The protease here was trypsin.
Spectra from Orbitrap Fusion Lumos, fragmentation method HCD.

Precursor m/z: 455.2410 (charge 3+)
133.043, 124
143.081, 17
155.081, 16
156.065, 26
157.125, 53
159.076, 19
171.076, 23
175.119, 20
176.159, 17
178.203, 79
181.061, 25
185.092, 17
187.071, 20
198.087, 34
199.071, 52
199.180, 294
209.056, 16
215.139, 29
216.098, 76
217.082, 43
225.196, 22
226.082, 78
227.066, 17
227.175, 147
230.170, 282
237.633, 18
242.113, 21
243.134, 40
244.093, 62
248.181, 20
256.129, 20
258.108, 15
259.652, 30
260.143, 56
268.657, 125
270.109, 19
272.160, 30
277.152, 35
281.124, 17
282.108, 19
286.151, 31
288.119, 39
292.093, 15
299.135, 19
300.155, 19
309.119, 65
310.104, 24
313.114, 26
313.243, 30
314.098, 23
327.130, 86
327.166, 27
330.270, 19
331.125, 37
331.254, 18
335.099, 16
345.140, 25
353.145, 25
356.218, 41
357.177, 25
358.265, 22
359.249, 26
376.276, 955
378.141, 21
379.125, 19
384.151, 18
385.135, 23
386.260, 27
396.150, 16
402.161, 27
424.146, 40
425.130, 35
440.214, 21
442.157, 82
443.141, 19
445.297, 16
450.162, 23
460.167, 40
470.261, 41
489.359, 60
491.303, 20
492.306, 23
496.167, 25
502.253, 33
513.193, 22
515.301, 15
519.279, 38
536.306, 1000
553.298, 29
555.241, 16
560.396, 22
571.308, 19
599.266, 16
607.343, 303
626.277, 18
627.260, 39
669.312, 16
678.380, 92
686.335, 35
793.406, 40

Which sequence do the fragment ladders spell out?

Precursor record: m/z 455.2410 | charge 3+ | neutral mass 1362.701 Da.

The y ladder begins at 19.018 (water plus a proton) and is read from the C-terminus:
y1 376.276: +357.258 = K(+229.16)
y2 536.306: +160.030 = C(+57.02)
y3 607.343: +71.037 = A
y4 678.380: +71.037 = A
y5 793.406: +115.026 = D
Interval from the last y ion to the full peptide (MH+): 570.30 = a gap that this step does not resolve

Starting from a proton (1.007), the b series reads from the N-terminus:
b2 227.175: +226.168 = maybe L/I + L/I
b3 356.218: +129.043 = E
b4 470.261: +114.043 = N
b5 571.308: +101.047 = T
b6 686.335: +115.027 = D

What the steps support is [226.168]ENTDAAC(cam)K(tmt); they leave the rest open.

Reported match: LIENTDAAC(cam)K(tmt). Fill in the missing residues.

226.168 = LI (calculated 226.168)
Its calculated mass is 1362.702 Da, and the precursor gives 1362.701.

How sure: 0.99
Annotation:
immonium C(cam) 133.043
int AA 143.081
int DA-CO 159.076
int DA 187.071
int NT-H2O 198.087
int TD-H2O 199.071
a2 199.180
int IE-CO 215.139
int NT 216.098
int TD 217.082
int EN-H2O 226.082
b2 227.175
whole tag 230.170
int IE 243.134
int EN 244.093
int DAA 258.108
y2-NH3^2 260.143
y2^2 268.657
int TDA-H2O 270.109
int TDA 288.119
int NTD-H2O 313.114
int ENT-H2O 327.130
int NTD 331.125
int ENT 345.140
b3 356.218
int IEN 357.177
y1-H2O 358.265
y1-NH3 359.249
y1 376.276
int NTDA 402.161
int ENTD 460.167
b4 470.261
y2-NH3 519.279
y2 536.306
b5-H2O 553.298
b5 571.308
y3 607.343
b6-NH3 669.312
y4 678.380
b6 686.335
y5 793.406